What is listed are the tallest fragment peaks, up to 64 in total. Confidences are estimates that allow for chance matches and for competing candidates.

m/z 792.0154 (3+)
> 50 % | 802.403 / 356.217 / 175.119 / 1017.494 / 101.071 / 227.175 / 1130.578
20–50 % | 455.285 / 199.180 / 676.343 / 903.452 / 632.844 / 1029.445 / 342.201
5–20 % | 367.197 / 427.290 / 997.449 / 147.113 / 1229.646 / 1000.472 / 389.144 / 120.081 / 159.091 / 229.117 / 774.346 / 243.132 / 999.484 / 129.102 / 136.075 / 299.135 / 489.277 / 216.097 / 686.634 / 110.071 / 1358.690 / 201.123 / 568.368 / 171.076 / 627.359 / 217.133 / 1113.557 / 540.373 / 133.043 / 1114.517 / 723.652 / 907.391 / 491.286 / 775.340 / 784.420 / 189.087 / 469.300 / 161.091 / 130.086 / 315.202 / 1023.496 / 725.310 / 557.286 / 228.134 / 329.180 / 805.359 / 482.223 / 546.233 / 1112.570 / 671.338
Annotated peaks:
101.071 imm. Q
1029.445 y_18^2
367.197 y_3
997.449 y_18-CH4SO^2
147.113 y_1
120.081 imm. F
129.102 y_1-H2O
136.075 imm. Y
299.135 b_3-H2O
686.634 y_18^3
110.071 imm. H
171.076 b_2-H2O
907.391 y_16^2
189.087 b_2
161.091 a_2
130.086 y_1-NH3
725.310 y_6
805.359 y_14^2
482.223 y_4
Proposed sequence: TSQPFGM(ox)TAGEHFELNEDGYK
Posterior probability: 90%
Next best: none found
PTMs: oxidation on M7; Chemical formula: C103H148N26O37S; Error: +1.0 ppm; Bonds covered: 8 of 20; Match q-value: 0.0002; Precursor neutral mass: 2373.024 Da; Stretches of unproven order: T1-S2, P4-F5, G6-M7, T8-L15, N16-E17, G19-Y20

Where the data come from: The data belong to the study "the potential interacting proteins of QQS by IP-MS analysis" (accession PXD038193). Organism of origin: Arabidopsis thaliana. Recorded for this sample: material: anthers; time: flower stage 12-15; genotype: QQS overexpression (35S:QQS-Flag); extract: anti-FLAG immunoprecipitation. Digestion of the proteins employed trypsin. These are HCD spectra acquired on LTQ.